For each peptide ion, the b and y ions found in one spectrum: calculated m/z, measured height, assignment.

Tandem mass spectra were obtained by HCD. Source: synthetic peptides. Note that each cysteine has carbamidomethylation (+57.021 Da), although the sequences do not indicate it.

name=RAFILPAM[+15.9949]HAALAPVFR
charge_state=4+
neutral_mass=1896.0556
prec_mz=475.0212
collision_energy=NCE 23
# m/e | rel_int | ion
259.658 | 20 | y4 2+
295.176 | 2 | y5 2+
301.195 | 2 | b5 2+
322.187 | 3 | y2
375.214 | 8 | b3
421.256 | 4 | y3
432.901 | 16 | y12 3+
470.596 | 1 | y13 3+
488.298 | 71 | b4
491.285 | 1 | y9 2+
518.309 | 24 | y4
562.805 | 3 | b10 2+
564.803 | 3 | y10 2+
589.346 | 4 | y5
598.324 | 15 | b11 2+
600.321 | 4 | y11 2+
601.382 | 15 | b5
648.848 | 100 | y12 2+
654.866 | 18 | b12 2+
690.384 | 9 | b13 2+
702.430 | 3 | y6
705.390 | 2 | y13 2+
773.467 | 3 | y7
844.504 | 2 | y8
981.563 | 1 | y9
END

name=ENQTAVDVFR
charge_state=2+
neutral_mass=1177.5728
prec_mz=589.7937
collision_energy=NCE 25
# m/e | rel_int | ion
175.119 | 9 | y1
244.093 | 16 | b2
322.187 | 25 | y2
372.151 | 15 | b3
404.222 | 1 | y7 2+
421.256 | 22 | y3
468.251 | 11 | y8 2+
473.199 | 7 | b4
525.272 | 4 | y9 2+
536.283 | 91 | y4
544.236 | 5 | b5
635.351 | 98 | y5
643.305 | 2 | b6
706.388 | 100 | y6
807.436 | 88 | y7
935.495 | 28 | y8
END

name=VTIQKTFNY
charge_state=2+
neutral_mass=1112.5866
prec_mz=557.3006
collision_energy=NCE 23
# m/e | rel_int | ion
182.081 | 28 | y1
201.123 | 70 | b2
296.124 | 21 | y2
314.207 | 3 | b3
400.701 | 2 | y6 2+
442.266 | 12 | b4
443.193 | 4 | y3
457.243 | 91 | y7 2+
466.764 | 15 | b8 2+
507.766 | 22 | y8 2+
544.240 | 5 | y4
570.361 | 4 | b5
671.409 | 7 | b6
672.335 | 40 | y5
800.394 | 78 | y6
818.477 | 16 | b7
913.478 | 100 | y7
932.520 | 22 | b8
1014.525 | 29 | y8
END

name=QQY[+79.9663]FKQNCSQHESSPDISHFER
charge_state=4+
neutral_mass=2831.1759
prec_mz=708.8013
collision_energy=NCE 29
# m/e | rel_int | ion
175.119 | 19 | y1
257.124 | 9 | b2
294.648 | 49 | y4 2+
304.162 | 9 | y2
338.164 | 48 | y5 2+
394.706 | 49 | y6 2+
451.230 | 60 | y3
480.888 | 16 | y12 3+
500.746 | 57 | y8 2+
509.213 | 3 | b7 2+
544.262 | 7 | y9 2+
552.585 | 6 | y14 3+
587.778 | 12 | y10 2+
588.289 | 72 | y4
643.943 | 10 | y16 3+
652.299 | 19 | y11 2+
675.321 | 100 | y5
686.629 | 5 | y17 3+
720.829 | 34 | y12 2+
729.328 | 14 | y18 3+
778.350 | 12 | y19 3+
784.858 | 4 | y13 2+
788.405 | 25 | y6
828.374 | 8 | y14 2+
859.360 | 23 | y20 3+
903.432 | 13 | y7
965.411 | 11 | y16 2+
1000.485 | 32 | y8
1022.896 | 5 | b16 2+
1087.517 | 9 | y9
1174.549 | 15 | y10
1303.591 | 4 | y11
END

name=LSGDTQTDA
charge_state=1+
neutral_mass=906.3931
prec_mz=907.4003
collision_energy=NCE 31
# m/e | rel_int | ion
201.123 | 50 | b2
205.082 | 31 | y2
306.130 | 31 | y3
373.172 | 100 | b4
434.188 | 41 | y4
474.219 | 76 | b5
535.236 | 17 | y5
602.278 | 89 | b6
703.326 | 46 | b7
818.353 | 50 | b8
END

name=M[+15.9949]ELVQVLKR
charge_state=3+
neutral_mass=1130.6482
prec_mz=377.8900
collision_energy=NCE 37
# m/e | rel_int | ion
175.119 | 100 | y1
208.653 | 8 | y3 2+
258.187 | 4 | y4 2+
277.085 | 13 | b2
303.214 | 60 | y2
322.216 | 6 | y5 2+
371.750 | 10 | y6 2+
390.169 | 18 | b3
416.298 | 93 | y3
489.238 | 3 | b4
515.366 | 71 | y4
643.425 | 55 | y5
742.493 | 14 | y6
END

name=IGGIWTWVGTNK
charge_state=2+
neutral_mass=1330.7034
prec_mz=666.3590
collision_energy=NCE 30
# m/e | rel_int | ion
147.113 | 3 | y1
171.113 | 15 | b2
228.134 | 52 | b3
261.156 | 8 | y2
341.218 | 15 | b4
362.203 | 6 | y3
419.225 | 36 | y4
496.253 | 5 | y8 2+
518.293 | 24 | y5
527.298 | 7 | b5
628.345 | 3 | b6
704.373 | 34 | y6
805.420 | 57 | y7
814.425 | 2 | b7
913.493 | 1 | b8
991.500 | 100 | y8
1104.584 | 4 | y9
1161.605 | 11 | y10
1218.627 | 28 | y11
END

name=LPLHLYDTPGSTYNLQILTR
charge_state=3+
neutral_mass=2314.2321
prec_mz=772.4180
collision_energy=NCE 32
# m/e | rel_int | ion
175.119 | 20 | y1
211.144 | 6 | b2
276.167 | 29 | y2
389.251 | 43 | y3
426.734 | 2 | b7 2+
461.287 | 21 | b4
477.258 | 3 | b8 2+
502.335 | 49 | y4
510.795 | 2 | y8 2+
554.295 | 9 | b10 2+
574.371 | 18 | b5
597.811 | 3 | b11 2+
630.393 | 71 | y5
648.335 | 3 | b12 2+
681.872 | 19 | y12 2+
729.867 | 2 | b13 2+
737.434 | 11 | b6
743.477 | 49 | y6
786.888 | 6 | b14 2+
852.461 | 24 | b7
857.520 | 100 | y7
953.509 | 49 | b8
996.513 | 2 | y17 2+
1020.584 | 45 | y8
1107.583 | 15 | b10
1121.631 | 17 | y9
1194.615 | 9 | b11
1208.663 | 8 | y10
1265.685 | 12 | y11
1295.663 | 8 | b12
1362.738 | 5 | y12
1458.726 | 2 | b13
1572.769 | 2 | b14
END

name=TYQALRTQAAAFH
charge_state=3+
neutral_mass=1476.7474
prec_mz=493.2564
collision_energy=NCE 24
# m/e | rel_int | ion
156.077 | 11 | y1
265.118 | 18 | b2
303.145 | 4 | y2
367.203 | 1 | b6 2+
374.182 | 1 | y3
393.177 | 3 | b3
445.219 | 2 | y4
451.236 | 4 | y8 2+
464.214 | 2 | b4
507.778 | 11 | y9 2+
516.257 | 3 | y5
543.296 | 44 | y10 2+
607.325 | 100 | y11 2+
688.857 | 5 | y12 2+
END

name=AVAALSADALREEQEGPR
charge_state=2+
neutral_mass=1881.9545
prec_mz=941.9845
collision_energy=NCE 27
# m/e | rel_int | ion
171.113 | 4 | b2
175.119 | 4 | y1
242.150 | 4 | b3
313.187 | 9 | b4
329.193 | 40 | y3
426.271 | 4 | b5
586.294 | 13 | y5
592.805 | 100 | y10 2+
699.367 | 5 | b8
715.337 | 11 | y6
785.895 | 5 | y14 2+
844.380 | 9 | y7
1168.632 | 11 | b12
1184.602 | 7 | y10
1297.675 | 15 | b13
1425.733 | 4 | b14
1554.776 | 47 | b15
1611.797 | 7 | b16
END